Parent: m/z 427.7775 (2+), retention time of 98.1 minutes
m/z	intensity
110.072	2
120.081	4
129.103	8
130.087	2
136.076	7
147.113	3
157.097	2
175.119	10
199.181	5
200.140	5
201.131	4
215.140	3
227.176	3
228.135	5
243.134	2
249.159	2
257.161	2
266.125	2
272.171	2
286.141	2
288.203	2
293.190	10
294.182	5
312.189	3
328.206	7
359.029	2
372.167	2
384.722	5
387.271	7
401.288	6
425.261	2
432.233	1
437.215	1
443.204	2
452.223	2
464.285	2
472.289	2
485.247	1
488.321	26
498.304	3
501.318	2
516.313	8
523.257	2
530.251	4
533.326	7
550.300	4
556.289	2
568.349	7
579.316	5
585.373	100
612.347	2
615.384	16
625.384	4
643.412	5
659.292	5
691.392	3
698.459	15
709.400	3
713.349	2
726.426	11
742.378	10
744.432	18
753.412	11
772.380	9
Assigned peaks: y1 175.119 | y3 387.271 | y4 488.321 | y5 585.373 | y5^2+ 293.190 | y6 698.459 | b2 157.097 | y2-NH3 257.161 | y5-NH3 568.349 | a2 129.103 | internal TL 215.140
Possible peptides: {"GVLPTLVR": "99%"}
Mods: none; Molecular formula: C39H71N11O10; Intensity explained: 45%; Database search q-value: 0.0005; Source protein: Carrier superfamily protein (BN1205_003460, B6KH56); Protein's organism: Toxoplasma gondii; Order not fixed by the main ion series: G1-V2, L6-V7

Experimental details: Organisms in this study: Homo sapiens and Toxoplasma gondii RH. Digestion of the proteins employed trypsin. The measurements were made on Q Exactive HF.